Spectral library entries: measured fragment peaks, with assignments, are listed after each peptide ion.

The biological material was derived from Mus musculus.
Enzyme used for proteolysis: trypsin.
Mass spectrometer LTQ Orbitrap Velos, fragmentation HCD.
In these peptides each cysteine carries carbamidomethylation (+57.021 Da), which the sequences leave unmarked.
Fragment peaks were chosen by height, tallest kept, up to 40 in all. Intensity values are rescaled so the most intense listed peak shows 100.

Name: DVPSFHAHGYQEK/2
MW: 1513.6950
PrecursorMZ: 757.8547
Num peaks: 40
110.071 33 imm H
120.081 17 imm F
127.087 10
129.102 30 y1-H2O
130.086 16 y1-NH3
142.086 12
147.113 22 y1
157.096 14 int. PS-CO
167.081 18 int. PS-H2O
185.092 25 int. PS
187.107 100 a2
209.104 17 int. HA
215.102 12 b2
258.151 23
276.155 16 y2
285.135 9 int. FH
314.148 14
386.204 13 y3-H2O
387.188 22 y3-NH3
441.221 17
469.217 15 int. PSFH
485.231 13 y8²⁺
486.210 13 int. HGYQ
513.235 11
540.252 20 int. PSFHA
567.278 14 y4
615.251 11
624.300 40 y5
649.319 11
650.807 22 y11²⁺
651.296 15
677.313 14 int. PSFHAH
734.336 9
761.354 44 y6
832.394 34 y7
897.396 13
969.449 20 y8
970.431 11
1025.463 11
1300.587 12
Estimated probability: 99%